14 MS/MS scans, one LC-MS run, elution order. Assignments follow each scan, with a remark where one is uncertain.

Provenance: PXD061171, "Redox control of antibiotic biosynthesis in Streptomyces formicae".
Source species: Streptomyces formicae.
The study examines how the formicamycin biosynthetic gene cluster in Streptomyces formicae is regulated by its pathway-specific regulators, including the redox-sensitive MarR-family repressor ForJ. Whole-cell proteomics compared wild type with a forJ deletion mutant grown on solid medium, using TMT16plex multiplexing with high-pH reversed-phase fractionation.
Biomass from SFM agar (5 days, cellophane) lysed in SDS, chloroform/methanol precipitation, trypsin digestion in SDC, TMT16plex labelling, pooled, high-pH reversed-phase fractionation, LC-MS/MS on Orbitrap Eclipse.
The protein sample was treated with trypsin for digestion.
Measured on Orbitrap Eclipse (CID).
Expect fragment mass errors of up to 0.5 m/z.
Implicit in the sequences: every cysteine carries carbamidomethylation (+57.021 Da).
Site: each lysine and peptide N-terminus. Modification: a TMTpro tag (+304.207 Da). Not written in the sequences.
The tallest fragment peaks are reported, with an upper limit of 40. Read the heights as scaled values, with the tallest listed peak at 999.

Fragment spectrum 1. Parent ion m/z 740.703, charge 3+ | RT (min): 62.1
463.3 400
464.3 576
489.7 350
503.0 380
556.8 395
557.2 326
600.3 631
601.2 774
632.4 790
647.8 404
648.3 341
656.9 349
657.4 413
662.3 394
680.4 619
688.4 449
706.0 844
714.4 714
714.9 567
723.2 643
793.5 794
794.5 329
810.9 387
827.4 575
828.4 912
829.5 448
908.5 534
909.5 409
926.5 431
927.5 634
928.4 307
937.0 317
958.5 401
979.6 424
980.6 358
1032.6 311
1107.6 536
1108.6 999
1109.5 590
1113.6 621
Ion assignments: 463.3 (y4), 600.3 (y5 +H), 827.4 (y7 +NI), 926.5 (y8 +V), 556.8 (y9^2 +W), 656.9 (y11^2 +AE), 714.4 (y12^2 +N[Deamidated]), 680.4 (b4), 793.5 (b5 +L), 908.5 (b6 +N[Deamidated]), 979.6 (b7 +A), 1108.6 (b8 +E), 647.8 (b9^2 +W), 810.9 (b12^2 +VNI), 794.5 (b5+i), 1109.5 (b8+i)
Candidate: SNSSLN[Deamidated]AEWVNIHNSSR (70%); or SNSSLNAEWVN[Deamidated]IHNSSR (20%)

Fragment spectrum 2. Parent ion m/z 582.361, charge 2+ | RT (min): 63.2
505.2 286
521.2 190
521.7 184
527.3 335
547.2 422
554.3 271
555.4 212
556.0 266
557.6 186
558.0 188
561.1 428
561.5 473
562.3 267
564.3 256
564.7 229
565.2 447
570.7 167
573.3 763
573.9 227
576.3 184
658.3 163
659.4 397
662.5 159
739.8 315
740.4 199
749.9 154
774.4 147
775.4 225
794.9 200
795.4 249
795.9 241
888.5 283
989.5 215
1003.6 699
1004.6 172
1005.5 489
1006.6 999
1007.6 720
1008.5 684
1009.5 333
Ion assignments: 659.4 (y6), 505.2 (b2 +VT), 562.3 (b3 +G), 775.4 (b5 +GR), 888.5 (b6 +L), 989.5 (b7 +T), 573.3 (prec-18^2)
Candidate: VTGGRLTR (25%); or AEVGLLTR selected as M+1 (20%)

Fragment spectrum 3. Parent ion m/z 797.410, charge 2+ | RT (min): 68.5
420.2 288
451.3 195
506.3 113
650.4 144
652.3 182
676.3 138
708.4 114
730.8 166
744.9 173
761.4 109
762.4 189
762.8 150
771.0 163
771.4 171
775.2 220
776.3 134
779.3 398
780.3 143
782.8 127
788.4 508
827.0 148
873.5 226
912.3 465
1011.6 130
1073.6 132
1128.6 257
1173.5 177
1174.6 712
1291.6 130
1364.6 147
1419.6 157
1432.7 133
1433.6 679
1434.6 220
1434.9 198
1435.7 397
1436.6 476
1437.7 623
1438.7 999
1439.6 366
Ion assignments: none
Candidate: no peptide assigned

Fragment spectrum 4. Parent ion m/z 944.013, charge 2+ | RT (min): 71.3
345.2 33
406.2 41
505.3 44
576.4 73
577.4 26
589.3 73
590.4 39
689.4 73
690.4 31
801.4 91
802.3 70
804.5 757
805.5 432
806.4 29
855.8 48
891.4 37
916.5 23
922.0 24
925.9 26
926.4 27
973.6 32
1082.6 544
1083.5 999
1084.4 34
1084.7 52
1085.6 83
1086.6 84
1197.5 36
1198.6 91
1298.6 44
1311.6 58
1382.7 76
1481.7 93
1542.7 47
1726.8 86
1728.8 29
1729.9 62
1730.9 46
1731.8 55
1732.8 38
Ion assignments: 345.2 (y3 +AVR), 589.3 (y5 +ED), 801.4 (y7 +PD), 1082.6 (y10 +PAL), 1197.5 (y11 +D), 406.2 (b1 +T), 505.3 (b2 +V), 576.4 (b3 +A), 689.4 (b4 +L), 804.5 (b5 +D), 1085.6 (b8 +PAL), 577.4 (b3+i), 690.4 (b4+i), 805.5 (b5+i)
Candidate: TVALDPALPDEDAVR selected as M+1 (99%)
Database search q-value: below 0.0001

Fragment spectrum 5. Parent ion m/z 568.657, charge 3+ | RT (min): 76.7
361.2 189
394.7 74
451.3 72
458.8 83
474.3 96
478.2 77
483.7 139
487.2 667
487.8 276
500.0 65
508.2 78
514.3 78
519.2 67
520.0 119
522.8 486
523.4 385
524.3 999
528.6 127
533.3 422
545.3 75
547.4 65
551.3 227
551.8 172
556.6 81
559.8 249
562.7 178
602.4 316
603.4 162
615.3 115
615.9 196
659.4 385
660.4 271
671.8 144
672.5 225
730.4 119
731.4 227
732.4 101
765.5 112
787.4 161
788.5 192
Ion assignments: 361.2 (y2 +WR), 474.3 (y3 +L), 545.3 (y4 +A), 659.4 (y6 +GG), 730.4 (y7 +A), 787.4 (y8 +G), 602.4 (b3 +ALI), 731.4 (b4 +E), 788.5 (b5 +G), 487.8 (b7^2 +QG), 522.8 (b8^2 +A), 615.3 (b11^2 +GGA), 671.8 (b12^2 +L), 551.3 (y11^2 or b9^2), 603.4 (b3+i), 732.4 (b4+i)
Candidate: ALIEGQGAGGALWR selected as M+1 (99%)
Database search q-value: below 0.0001

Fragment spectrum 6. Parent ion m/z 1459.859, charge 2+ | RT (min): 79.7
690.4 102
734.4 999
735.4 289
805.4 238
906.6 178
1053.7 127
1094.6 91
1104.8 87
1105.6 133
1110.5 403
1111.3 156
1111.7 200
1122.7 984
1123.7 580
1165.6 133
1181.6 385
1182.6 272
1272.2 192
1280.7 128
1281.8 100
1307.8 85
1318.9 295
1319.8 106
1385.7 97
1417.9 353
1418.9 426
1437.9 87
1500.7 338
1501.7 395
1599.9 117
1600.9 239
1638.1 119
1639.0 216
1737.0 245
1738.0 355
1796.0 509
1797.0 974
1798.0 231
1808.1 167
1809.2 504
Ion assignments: 734.4 (y4), 805.4 (y5 +A), 906.6 (y6 +T), 1053.7 (y7 +F), 1110.5 (y8 +G), 1181.6 (y9 +A), 1280.7 (y10 +V), 1500.7 (y12 +GY), 1599.9 (y13 +V), 1796.0 (y15 +PV), 1272.2 (y19^2), 690.4 (b4), 1122.7 (b5 +K), 1318.9 (b7 +PV), 1417.9 (b8 +V), 1638.1 (b10 +GY), 1737.0 (b11 +V), 1808.1 (b12 +A), 1104.8 (b5-18), 1105.6 (b5-17), 1094.6 (a5), 735.4 (y4+i), 1123.7 (b5+i), 1182.6 (y9+i), 1281.8 (y10+i), 1319.8 (b7+i), 1501.7 (y12+i)
Candidate: ANVTKPVVGYVAGFTAPEGK selected as M+1 (99%)
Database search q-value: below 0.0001

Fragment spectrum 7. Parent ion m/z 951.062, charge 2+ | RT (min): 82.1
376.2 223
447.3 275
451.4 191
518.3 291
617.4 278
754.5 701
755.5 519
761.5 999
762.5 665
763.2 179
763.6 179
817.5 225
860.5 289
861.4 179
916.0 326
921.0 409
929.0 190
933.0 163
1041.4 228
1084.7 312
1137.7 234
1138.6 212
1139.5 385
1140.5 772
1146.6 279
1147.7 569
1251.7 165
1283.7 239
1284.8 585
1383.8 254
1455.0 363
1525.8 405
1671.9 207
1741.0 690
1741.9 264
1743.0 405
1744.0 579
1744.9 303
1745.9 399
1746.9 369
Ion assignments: 754.5 (y3 +KFR), 1283.7 (y8), 763.2 (y11^2 +AAV), 376.2 (b1 +A), 447.3 (b2 +A), 518.3 (b3 +A), 617.4 (b4 +V), 817.5 (b6 +AE), 1146.6 (b9 +LTD)
Candidate: AAAVAELTDKFR selected as M+1 (80%)

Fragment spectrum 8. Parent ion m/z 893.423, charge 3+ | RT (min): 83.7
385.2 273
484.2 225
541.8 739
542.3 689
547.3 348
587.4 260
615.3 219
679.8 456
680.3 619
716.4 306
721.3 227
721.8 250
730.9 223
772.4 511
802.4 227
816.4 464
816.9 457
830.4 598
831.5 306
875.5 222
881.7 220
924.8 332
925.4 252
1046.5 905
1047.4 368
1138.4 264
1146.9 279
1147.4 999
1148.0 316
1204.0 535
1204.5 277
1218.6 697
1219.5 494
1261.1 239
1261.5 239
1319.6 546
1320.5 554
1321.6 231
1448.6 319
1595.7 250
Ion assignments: 385.2 (y3 +LPR), 587.4 (y5 +SD), 716.4 (y6 +E), 1046.5 (y9 +CGL), 1218.6 (y11 +GD), 1319.6 (y12 +T), 1448.6 (y13 +E), 1595.7 (y14 +F), 547.3 (b2 +EL), 830.4 (b4 +PW), 484.2 (b5^2 +H), 541.8 (b6^2 +D), 615.3 (b7^2 +F), 680.3 (b8^2 +E), 816.4 (b11^2 +TGD), 925.4 (b13^2 +CG), 1147.4 (b17^2), 1204.0 (b18^2 +L), 721.3 (b9-18^2), 802.4 (a4), 1138.4 (b17-18^2 or b17-17^2), 831.5 (b4+i), 1047.4 (y9+i), 1219.5 (y11+i), 1320.5 (y12+i)
Candidate: ELPWHDFETGDCGLESDLPR selected as M+1 (99%)
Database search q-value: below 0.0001

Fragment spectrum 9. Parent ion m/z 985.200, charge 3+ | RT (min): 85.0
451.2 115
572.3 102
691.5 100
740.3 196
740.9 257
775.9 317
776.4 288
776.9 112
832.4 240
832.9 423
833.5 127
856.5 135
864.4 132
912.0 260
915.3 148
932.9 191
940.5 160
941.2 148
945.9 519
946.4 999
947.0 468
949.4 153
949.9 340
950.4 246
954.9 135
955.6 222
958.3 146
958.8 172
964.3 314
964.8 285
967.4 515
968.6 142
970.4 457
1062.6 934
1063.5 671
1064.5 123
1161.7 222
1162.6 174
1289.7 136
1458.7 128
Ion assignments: 451.2 (y1 +K), 1062.6 (y7), 1161.7 (y8 +V), 1289.7 (y9 +Q), 740.3 (b11^2), 775.9 (b12^2 +A), 832.9 (b13^2 +I), 946.4 (b15^2 +QV), 1063.5 (y7+i), 1162.6 (y8+i)
Candidate: ADLAEQGYEVVAIQVPNAEEAK selected as M+1 (60%)

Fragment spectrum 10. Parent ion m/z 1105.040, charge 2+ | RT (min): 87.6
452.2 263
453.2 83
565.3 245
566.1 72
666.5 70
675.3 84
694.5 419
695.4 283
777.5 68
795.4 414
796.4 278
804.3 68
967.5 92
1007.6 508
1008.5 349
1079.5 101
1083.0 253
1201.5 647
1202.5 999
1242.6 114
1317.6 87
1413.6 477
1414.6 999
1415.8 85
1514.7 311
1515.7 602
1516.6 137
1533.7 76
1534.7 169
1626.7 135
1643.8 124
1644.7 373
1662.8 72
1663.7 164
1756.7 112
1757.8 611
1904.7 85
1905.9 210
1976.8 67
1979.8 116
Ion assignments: 675.3 (y5), 804.3 (y6 +E), 967.5 (y7 +Y), 1201.5 (y9 +AY), 1413.6 (y11 +PD), 1514.7 (y12 +T), 1643.8 (y13 +E), 1756.7 (y14 +L), 452.2 (b1 +F), 565.3 (b2 +L), 694.5 (b3 +E), 795.4 (b4 +T), 1007.6 (b6 +PD), 1533.7 (b10), 1662.8 (b11 +E), 1626.7 (y13-17), 777.5 (b4-18), 1515.7 (b10-18), 1644.7 (b11-18), 1757.8 (b12-18), 666.5 (a3), 453.2 (b1+i), 1008.5 (b6+i), 1516.6 (b10-18+i)
Candidate: FLETPDAYYEELEER selected as M+1 (99%)
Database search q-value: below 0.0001

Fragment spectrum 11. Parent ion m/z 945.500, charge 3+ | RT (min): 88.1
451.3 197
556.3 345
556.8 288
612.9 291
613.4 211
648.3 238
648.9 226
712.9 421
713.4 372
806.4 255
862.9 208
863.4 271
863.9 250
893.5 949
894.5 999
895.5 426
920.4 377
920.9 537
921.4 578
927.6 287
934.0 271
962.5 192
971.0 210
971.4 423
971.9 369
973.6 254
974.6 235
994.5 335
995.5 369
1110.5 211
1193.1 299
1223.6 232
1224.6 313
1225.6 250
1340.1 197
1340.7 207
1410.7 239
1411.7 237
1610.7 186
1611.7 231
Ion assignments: 451.3 (y1 +K), 893.5 (y5), 994.5 (y6 +T), 1223.6 (y8 +ND), 556.3 (b6^2), 1224.6 (b7 +I), 612.9 (b7^2), 648.3 (b8^2 +A), 712.9 (b9^2 +E), 1610.7 (b10 +W), 806.4 (b10^2), 863.4 (b11^2 +N), 920.9 (b12^2 +D), 971.4 (b13^2 +T), 962.5 (b13-17^2 or b13-18^2), 1225.6 (b7+i), 1611.7 (b10+i)
Candidate: QLLWQ[Deamidated]HIAEWNDTPETDK selected as M+1 (45%); or Q[Deamidated]LLWQHIAEWNDTPETDK selected as M+1 (40%)

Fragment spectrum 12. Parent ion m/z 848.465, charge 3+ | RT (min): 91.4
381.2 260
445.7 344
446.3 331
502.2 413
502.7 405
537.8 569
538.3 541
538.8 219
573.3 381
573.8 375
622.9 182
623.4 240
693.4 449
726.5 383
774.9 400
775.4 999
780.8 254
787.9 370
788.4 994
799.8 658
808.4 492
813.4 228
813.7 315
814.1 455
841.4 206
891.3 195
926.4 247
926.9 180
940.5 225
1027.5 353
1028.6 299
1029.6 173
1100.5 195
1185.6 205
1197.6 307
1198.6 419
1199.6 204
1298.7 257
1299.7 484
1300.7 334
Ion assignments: 841.4 (y7), 940.5 (y8 +V), 1027.5 (y9 +S), 1197.6 (y11 +GL), 1298.7 (y12 +T), 891.3 (y17^2), 926.9 (y18^2 +A), 381.2 (b6^2), 622.9 (b11^2)
Candidate: AAATAAELAAVTGLSVTHEEGLR selected as M+1 (90%)
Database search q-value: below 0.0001

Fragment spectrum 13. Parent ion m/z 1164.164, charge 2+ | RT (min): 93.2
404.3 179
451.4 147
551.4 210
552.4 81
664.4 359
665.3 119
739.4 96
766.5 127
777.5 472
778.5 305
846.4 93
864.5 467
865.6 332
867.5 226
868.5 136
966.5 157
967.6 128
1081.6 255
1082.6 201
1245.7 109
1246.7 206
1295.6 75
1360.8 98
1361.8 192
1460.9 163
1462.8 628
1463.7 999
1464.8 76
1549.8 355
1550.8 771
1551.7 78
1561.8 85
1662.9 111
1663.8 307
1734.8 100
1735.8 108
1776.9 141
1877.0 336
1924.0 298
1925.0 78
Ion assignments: 451.4 (y1 +K), 766.5 (y4 +AED), 867.5 (y5 +T), 966.5 (y6 +V), 1081.6 (y7 +D), 1295.6 (y9 +N[Deamidated]V), 1463.7 (y11 +PA), 1550.8 (y12 +S), 1663.8 (y13 +L), 1776.9 (y14 +L), 1924.0 (y15 +F), 404.3 (b1 +V), 551.4 (b2 +F), 664.4 (b3 +L), 777.5 (b4 +L), 864.5 (b5 +S), 1246.7 (b9), 1361.8 (b10 +D), 1460.9 (b11 +V), 1561.8 (b12 +T), 1877.0 (b15 +AED), 846.4 (b5-18), 552.4 (b2+i), 665.3 (b3+i), 778.5 (b4+i), 865.6 (b5+i), 868.5 (y5+i), 1082.6 (y7+i), 1464.8 (y11+i), 1551.7 (y12+i), 1925.0 (y15+i)
Candidate: VFLLSPAN[Deamidated]VDVTAEDK (90%)

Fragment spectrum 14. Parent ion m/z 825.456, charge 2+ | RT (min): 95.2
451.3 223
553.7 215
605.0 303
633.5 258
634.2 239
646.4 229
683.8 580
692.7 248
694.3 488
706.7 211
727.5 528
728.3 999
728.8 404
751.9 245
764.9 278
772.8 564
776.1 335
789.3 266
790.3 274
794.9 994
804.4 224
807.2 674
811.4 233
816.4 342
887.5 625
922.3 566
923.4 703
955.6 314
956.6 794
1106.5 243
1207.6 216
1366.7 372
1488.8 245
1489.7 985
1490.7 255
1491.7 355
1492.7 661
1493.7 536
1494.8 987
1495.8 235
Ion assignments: 727.5 (y7), 955.6 (y9 +LD), 694.3 (b4), 807.2 (b5 +L), 922.3 (b6 +D), 1106.5 (b8 +AL), 789.3 (b5-18), 790.3 (b5-17)
Candidate: GGCDLDALLALAR selected as M+1 (70%)